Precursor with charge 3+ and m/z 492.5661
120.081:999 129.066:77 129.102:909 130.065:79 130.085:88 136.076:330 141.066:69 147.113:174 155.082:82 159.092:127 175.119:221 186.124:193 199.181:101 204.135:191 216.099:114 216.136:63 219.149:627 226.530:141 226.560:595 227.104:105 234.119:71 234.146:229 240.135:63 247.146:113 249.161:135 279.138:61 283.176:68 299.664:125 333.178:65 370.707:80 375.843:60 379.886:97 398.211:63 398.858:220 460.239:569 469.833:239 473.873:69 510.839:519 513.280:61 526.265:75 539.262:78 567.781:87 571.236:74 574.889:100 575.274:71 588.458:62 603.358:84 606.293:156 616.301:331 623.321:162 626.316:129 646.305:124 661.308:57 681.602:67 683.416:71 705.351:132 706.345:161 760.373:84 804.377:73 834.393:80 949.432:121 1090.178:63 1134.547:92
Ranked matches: {"MKWPEGTADPESK": "highly likely"}
Theoretical neutral mass: 1474.6762 Da | Precursor error: +0.2 ppm | Matched intensity: 23% | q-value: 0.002 | Protein match: Elongation factor Tu (FOMPIDRAFT_1022100, S8G0Q5) | Location: 405-417 | Neutral mass: 1474.676 Da | Residues the ladder does not order: M1-E5, G6-T7, P10-E11
Peak identities: y1 = 147.11, y2 = 234.15, y4 = 460.24, y5 = 575.27, y6 = 646.31, y8 = 804.38, y1-H2O = 129.10, y1-NH3 = 130.09, y2-H2O = 216.14, imm W = 159.09
Likely also present: FVPGKDEVIC[+57.0215]EGK (3+, m/z 493.25): y2 = 204.14, b2 = 247.15, y3 = 333.18, y5 = 606.29, y8 = 949.43, y10 = 1134.55

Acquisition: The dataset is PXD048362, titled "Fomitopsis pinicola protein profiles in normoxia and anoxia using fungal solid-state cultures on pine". The sample is from Fomitopsis pinicola. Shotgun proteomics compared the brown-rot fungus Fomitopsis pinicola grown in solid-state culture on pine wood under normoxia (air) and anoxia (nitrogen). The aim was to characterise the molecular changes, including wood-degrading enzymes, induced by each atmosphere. Proteins were proteolysed with trypsin. What were the spectra measured on? Orbitrap Exploris 480.